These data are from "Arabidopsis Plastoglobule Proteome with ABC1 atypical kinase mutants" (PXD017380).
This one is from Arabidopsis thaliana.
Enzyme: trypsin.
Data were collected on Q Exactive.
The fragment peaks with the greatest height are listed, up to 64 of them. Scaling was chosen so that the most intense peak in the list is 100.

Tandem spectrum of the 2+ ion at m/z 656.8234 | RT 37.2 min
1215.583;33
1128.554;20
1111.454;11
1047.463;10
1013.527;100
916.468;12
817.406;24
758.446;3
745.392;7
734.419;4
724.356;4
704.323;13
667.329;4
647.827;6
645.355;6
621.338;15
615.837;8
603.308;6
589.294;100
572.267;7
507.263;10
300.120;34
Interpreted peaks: 300.120 -> b3; 507.263 -> y8(2+); 572.267 -> y4-NH3; 589.294 -> y4; 704.323 -> y5; 724.356 -> b7; 817.406 -> y6; 916.468 -> y7; 1013.527 -> y8; 1128.554 -> y9; 1215.583 -> y10
Possible peptides:
  PSDPVLDPMWR | 99%
Modifications: none; Monoisotopic mass: 1311.6282 Da; Mass error: +3.1 ppm; From protein: Photosystem II CP47 reaction center protein (psbB, P56777); Protein positions: 47-57; Termini: one end was not made by the enzyme